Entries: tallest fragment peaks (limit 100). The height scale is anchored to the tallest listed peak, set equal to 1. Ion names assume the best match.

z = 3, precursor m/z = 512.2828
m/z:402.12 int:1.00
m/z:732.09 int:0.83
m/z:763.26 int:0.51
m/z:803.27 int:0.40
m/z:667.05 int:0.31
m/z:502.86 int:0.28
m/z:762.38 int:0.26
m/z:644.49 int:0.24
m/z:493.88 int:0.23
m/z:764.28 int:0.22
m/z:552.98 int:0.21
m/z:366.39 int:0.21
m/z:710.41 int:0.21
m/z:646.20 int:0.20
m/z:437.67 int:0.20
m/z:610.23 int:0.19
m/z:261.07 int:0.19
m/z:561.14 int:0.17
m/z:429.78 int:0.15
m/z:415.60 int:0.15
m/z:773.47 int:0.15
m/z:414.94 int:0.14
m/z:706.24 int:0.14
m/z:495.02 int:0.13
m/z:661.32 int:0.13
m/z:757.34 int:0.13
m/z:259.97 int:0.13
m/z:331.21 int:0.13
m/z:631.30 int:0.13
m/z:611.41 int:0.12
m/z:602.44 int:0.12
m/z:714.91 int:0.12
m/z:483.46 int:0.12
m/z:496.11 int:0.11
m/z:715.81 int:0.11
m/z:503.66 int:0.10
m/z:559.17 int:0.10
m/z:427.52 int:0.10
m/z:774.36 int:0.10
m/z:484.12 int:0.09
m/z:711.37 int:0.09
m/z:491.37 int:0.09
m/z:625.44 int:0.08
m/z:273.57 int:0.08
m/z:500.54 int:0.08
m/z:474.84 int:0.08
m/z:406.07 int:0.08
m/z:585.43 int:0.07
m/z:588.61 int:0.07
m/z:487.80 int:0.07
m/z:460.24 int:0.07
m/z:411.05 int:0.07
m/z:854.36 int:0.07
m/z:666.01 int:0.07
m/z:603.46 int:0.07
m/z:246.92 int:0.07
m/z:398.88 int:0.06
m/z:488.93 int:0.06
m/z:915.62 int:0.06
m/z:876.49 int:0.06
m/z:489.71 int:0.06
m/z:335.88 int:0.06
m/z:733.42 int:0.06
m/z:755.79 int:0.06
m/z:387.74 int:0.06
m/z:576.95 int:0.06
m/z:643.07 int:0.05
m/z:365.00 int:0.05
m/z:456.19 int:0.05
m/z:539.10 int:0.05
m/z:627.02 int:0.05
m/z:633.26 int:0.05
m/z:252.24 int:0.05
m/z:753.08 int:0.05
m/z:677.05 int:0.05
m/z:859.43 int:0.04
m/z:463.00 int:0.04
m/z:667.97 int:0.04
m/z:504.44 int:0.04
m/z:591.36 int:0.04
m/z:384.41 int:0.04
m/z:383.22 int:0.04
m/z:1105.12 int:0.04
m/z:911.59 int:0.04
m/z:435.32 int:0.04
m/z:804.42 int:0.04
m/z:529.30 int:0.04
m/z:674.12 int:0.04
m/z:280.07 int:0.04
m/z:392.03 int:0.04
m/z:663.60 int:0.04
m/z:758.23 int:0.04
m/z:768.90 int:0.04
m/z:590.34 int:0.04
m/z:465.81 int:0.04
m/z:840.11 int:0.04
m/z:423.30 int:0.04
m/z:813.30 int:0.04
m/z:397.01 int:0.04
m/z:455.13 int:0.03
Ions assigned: 273.57: b5++, 331.21: y3 or b6++, 402.12: y7++, 415.60: b8++, 437.67: y8++, 559.17: y5, 646.20: b12++, 661.32: b6, 706.24: y6, 732.09: b7, 803.27: y7, 804.42: y7 isotope
Putative peptide: VVHPLDAPFEVSPK
Confidence: almost certain
Close rivals: none in contention
PTMs: none
Chemical formula: C72H111N17O20
Share of listed intensity explained: 29%
Cleavages seen: 6 of 13
Residues whose order the peaks leave open: V1-L5, E10-S12, P13-K14

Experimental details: Origin (species): Trichococcus patagoniensis. Recorded for this sample: strain: DSM 18806T; material: cells; treatment: growth at 0 °C; extract: French press lysate, in-gel tryptic digest; fraction: gel slice c. The protease used was trypsin. Instrument: LTQ Orbitrap; fragmentation: CID. Low-resolution MS/MS; allow 0.5 m/z on fragment masses.